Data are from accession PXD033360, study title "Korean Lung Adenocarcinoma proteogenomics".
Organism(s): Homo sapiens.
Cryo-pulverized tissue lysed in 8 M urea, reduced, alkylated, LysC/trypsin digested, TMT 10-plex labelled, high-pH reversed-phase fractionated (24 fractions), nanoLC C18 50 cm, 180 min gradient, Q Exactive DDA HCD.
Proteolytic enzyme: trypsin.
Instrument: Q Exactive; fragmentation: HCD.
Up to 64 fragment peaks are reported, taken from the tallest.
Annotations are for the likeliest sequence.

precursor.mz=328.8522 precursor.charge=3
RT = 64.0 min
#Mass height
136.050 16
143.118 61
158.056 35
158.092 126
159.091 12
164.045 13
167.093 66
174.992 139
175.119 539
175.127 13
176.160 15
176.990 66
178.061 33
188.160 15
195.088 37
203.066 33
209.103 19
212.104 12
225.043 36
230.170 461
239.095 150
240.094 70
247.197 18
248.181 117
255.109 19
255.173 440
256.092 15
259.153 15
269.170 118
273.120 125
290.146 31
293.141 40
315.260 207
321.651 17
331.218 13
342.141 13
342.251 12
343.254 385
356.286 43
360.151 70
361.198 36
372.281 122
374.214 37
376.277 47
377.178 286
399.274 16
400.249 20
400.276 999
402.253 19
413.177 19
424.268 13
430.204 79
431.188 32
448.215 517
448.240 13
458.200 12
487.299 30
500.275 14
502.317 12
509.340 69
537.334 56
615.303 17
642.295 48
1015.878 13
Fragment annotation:
m/z 175.119: y1
m/z 290.146: y2
m/z 377.178: y3
m/z 448.215: y4
m/z 293.141: y5++
m/z 642.295: y6
m/z 321.651: y6++
m/z 343.254: b1
m/z 400.276: b2
m/z 537.334: b3
m/z 269.170: b3++
m/z 158.092: y1-NH3
m/z 273.120: y2-NH3
m/z 360.151: y3-NH3
m/z 430.204: y4-H2O
m/z 431.188: y4-NH3
m/z 315.260: a1
m/z 372.281: a2
m/z 509.340: a3
m/z 167.093: internal GH-CO
m/z 195.088: internal GH
m/z 203.066: internal SD
m/z 209.103: internal HA
m/z 230.170: tag ion
Candidate peptides: {"[TMT6plex]-LGHASDR": 0.99}
Elemental formula: C38[13C]4H70N13[15N]O13
Monoisotopic mass: 983.5351 Da
Precursor mass error: -0.4 ppm
Cleavages seen: 6 of 6
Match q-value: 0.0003
Protein match: Transketolase (TKT, P29401)
Species: Homo sapiens
Observed mass: 983.535 Da
Order not fixed by the main ion series: none